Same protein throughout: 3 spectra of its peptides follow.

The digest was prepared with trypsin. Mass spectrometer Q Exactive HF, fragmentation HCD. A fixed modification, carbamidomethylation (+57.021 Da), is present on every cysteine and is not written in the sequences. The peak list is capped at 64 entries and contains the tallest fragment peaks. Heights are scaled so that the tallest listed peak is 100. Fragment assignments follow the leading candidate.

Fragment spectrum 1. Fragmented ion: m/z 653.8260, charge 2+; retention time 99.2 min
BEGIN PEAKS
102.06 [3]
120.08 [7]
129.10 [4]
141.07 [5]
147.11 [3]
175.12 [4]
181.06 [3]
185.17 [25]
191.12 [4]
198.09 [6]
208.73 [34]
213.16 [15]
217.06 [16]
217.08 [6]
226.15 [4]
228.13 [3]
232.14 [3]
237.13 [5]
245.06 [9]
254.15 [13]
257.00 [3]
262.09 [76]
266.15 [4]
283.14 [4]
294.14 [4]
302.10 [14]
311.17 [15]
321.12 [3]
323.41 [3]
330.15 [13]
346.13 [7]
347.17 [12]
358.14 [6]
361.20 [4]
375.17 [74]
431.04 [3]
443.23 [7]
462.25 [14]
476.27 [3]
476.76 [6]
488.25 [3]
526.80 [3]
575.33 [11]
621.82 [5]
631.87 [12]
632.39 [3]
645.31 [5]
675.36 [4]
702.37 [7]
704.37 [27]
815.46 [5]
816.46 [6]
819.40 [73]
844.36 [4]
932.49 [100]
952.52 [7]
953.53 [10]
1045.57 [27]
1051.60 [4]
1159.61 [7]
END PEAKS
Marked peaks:
y(7) 932.49
b(2) 262.09
b(3) 375.17
y(6) 819.40
y(8) 1045.57
y(5) 704.37
b(3)-CH4SO 311.17
y(3) 462.25
a(3) 347.17
y(4) 575.33
b(2)-NH3 245.06
y(9) 1159.61
b(2)-CH4SO 198.09
b(3)-NH3 358.14
parent-NH3++ 645.31
parent-CH4SO++ 621.82
y(2) 361.20
y(1) 175.12
b(4) 488.25
immonium E 102.06
int NI 228.13
Best hit: M(ox)NIIDELTWR
How sure: 99%

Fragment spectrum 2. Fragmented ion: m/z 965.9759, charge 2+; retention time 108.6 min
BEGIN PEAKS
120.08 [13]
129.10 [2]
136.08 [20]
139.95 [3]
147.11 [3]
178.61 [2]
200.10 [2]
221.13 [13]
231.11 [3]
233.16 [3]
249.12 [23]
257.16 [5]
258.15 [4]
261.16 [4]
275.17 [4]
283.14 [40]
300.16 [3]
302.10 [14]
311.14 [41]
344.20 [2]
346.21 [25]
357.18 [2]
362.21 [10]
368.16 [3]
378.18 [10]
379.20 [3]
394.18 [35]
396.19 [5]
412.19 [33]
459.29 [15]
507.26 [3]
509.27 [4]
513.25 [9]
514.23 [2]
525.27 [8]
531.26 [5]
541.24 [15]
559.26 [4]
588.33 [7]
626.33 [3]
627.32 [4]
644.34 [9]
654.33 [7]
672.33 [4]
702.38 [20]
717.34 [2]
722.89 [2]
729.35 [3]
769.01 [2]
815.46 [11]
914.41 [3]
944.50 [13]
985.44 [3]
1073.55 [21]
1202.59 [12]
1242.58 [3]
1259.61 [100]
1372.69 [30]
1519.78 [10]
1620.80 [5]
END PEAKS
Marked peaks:
y(11) 1259.61
b(2) 311.14
a(2) 283.14
b(3)-H2O 394.18
b(3) 412.19
y(12) 1372.69
y(3) 346.21
int FT 249.12
y(9) 1073.55
immonium Y 136.08
y(6) 702.38
b(4)-H2O 541.24
y(4) 459.29
y(8) 944.50
immonium F 120.08
int FT-CO 221.13
y(10) 1202.59
y(7) 815.46
y(13) 1519.78
int TFL 362.21
a(5) 644.34
b(5)-H2O 654.33
y(5) 588.33
y(14) 1620.80
a(4) 531.26
y(2)-H2O 257.16
int FL 261.16
int FTFL 509.27
y(2)-NH3 258.15
y(2) 275.17
b(4) 559.26
b(5) 672.33
int FT-H2O 231.11
int FL-CO 233.16
y(1) 147.11
y(11)-NH3 1242.58
b(6) 729.35
int LGE 300.16
int EIN 357.18
y(1)-H2O 129.10
int TFL-H2O 344.20
int AQ 200.10
Best hit: YFTFLGEEEINELAQK
How sure: 99%

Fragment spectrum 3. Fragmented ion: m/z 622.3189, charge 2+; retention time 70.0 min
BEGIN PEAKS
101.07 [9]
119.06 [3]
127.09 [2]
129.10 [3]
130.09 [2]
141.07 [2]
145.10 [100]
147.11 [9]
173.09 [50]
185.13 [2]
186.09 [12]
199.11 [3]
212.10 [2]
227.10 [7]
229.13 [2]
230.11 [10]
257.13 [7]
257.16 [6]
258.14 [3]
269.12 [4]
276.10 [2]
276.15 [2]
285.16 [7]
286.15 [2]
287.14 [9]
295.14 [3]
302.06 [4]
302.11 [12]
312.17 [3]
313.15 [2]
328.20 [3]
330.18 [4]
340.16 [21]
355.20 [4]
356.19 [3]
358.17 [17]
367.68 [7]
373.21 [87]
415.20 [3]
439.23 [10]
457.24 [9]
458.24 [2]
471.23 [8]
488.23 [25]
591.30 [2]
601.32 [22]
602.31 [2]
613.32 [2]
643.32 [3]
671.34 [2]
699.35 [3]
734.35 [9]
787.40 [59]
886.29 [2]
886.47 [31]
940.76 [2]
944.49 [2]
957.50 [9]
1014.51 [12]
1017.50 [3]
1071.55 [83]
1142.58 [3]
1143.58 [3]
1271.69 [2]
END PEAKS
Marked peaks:
a(2) 145.10
y(3) 373.21
y(10) 1071.55
y(6) 787.40
b(2) 173.09
y(7) 886.47
y(4) 488.23
y(5) 601.32
b(5)-H2O 340.16
b(5) 358.17
y(9) 1014.51
int AGG 186.09
b(6)-H2O 439.23
b(3) 230.11
b(4) 287.14
y(1) 147.11
y(8) 957.50
b(6) 457.24
int GGAV 285.16
int AGGA 257.13
int PE 227.10
b(4)-H2O 269.12
a(5) 330.18
y(3)-H2O 355.20
int WLD 415.20
y(11) isotope 1143.58
y(11) 1142.58
b(7) 643.32
y(1)-H2O 129.10
int PE-CO 199.11
y(2)-H2O 258.14
y(1)-NH3 130.09
parent-H2O++ 613.32
b(3)-H2O 212.10
y(2) 276.15
Best hit: TAGGAVWLDPEK
How sure: 99%

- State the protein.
  Tyrosine--tRNA ligase (tyrS, A0A3S6QMR2, Liquorilactobacillus hordei).

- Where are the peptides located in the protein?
  MNIIDELTWR (1-10), TAGGAVWLDPEK (231-242), YFTFLGEEEINELAQK (266-281).

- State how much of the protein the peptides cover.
  Coverage: 38 of 416 residues, 9%.